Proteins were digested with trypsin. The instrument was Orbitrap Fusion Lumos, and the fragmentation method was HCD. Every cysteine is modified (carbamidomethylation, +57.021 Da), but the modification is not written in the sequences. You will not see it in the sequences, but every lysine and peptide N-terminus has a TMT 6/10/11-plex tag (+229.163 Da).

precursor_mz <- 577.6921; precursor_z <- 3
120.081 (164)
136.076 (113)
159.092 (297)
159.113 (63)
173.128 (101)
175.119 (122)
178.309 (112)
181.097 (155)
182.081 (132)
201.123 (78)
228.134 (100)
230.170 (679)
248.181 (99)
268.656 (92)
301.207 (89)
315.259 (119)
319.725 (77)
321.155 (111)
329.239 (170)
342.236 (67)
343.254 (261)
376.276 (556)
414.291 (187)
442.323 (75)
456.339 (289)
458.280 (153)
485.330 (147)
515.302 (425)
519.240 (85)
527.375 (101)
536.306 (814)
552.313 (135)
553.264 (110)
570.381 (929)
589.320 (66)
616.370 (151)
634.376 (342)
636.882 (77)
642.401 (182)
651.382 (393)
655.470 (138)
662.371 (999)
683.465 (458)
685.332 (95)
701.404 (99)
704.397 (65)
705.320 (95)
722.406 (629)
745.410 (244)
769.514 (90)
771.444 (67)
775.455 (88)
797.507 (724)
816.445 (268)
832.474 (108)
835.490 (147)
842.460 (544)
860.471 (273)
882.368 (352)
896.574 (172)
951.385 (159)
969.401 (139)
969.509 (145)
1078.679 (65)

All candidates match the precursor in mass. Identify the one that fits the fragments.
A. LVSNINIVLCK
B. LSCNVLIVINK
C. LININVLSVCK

The answer is C.

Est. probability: 0.99
What each peak is:
y1 376.276
y2 536.306
y2++ 268.656
y4 722.406
y5 835.490
b1 343.254
b2 456.339
b3 570.381
b4 683.465
b5 797.507
b6 896.574
y4-H2O 704.397
b8-H2O 1078.679
a1 315.259
a4 655.470
a5 769.514
whole tag 230.170